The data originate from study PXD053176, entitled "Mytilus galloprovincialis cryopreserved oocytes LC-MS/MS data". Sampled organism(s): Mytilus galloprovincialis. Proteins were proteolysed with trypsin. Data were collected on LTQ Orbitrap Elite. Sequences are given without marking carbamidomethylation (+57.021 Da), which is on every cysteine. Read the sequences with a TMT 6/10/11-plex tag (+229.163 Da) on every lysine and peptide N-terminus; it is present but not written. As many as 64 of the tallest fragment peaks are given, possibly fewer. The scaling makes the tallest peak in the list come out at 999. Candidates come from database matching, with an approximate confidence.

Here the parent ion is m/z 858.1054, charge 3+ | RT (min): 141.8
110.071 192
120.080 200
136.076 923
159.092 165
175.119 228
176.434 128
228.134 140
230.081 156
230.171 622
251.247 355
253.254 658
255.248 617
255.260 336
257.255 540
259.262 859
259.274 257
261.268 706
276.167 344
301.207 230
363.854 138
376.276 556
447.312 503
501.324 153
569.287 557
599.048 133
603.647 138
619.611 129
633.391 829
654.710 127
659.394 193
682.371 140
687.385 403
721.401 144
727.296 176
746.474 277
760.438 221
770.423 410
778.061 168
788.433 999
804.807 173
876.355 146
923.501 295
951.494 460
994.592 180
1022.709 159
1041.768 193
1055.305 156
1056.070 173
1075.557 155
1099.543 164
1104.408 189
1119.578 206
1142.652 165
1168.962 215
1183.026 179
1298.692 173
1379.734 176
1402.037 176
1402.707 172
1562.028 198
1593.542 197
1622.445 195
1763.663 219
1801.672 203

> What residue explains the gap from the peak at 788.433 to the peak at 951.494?
Delta = 163.061; match: tyrosine (Y) (residue mass 163.063).

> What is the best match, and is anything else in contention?
AVTGETYM(ox)LNQDEELWAK, probability 99%

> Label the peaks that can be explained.
  136.076 Y immonium
  159.092 W immonium
  230.171 whole tag
  301.207 b1
  376.276 y1
  447.312 y2
  501.324 b3
  633.391 y3
  659.394 a5
  687.385 b5
  746.474 y4
  760.438 a6
  770.423 b6-H2O
  788.433 b6
  923.501 a7
  951.494 b7
  1119.578 y7

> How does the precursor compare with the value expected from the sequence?
Expected m/z 858.1050; deviation +0.4 ppm.